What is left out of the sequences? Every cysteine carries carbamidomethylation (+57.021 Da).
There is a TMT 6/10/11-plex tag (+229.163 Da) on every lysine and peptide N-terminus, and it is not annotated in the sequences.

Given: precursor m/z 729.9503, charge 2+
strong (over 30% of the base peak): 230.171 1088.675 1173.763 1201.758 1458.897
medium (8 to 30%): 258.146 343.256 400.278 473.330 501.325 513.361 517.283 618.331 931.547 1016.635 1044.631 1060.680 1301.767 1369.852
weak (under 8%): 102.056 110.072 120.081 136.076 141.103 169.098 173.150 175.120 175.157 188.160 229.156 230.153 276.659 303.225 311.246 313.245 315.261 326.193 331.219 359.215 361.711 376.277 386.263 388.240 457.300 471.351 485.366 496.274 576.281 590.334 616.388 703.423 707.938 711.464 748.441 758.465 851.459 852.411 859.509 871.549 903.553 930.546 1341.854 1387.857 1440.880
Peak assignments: 258.146 y3+, 331.219 b1+, 388.240 b2+, 517.283 b3+, 618.331 b4+, 1088.675 b6+, 1201.758 b7+, 1369.852 b9+, 711.464 y5-NH3+, 303.225 a1+, 590.334 a4+, 1060.680 a6+, 1173.763 a7+, 1341.854 a9+, 1458.897 p+, 102.056 immonium E, 230.171 whole tag
Plausible peptides: {"TGETIKIPAA": "high"}
Modifications: only the fixed ones; Chemical formula: C60[13C]8H117N13[15N]2O19; Bond coverage: 7 of 9; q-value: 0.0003; From protein: DNA-binding protein HU family (hupB3, Q0K1U9); Position in protein: 65-74; Neutral mass: 1457.886 Da; Specificity: one end was not made by the enzyme

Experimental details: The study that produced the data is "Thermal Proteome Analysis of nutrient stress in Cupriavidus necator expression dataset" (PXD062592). The sample originates from Cupriavidus necator H16. The sample: strain: H16; material: cells. Proteins were proteolysed with trypsin. MS used: Q Exactive. The software merged each recognised isotope cluster into one peak at charge 1.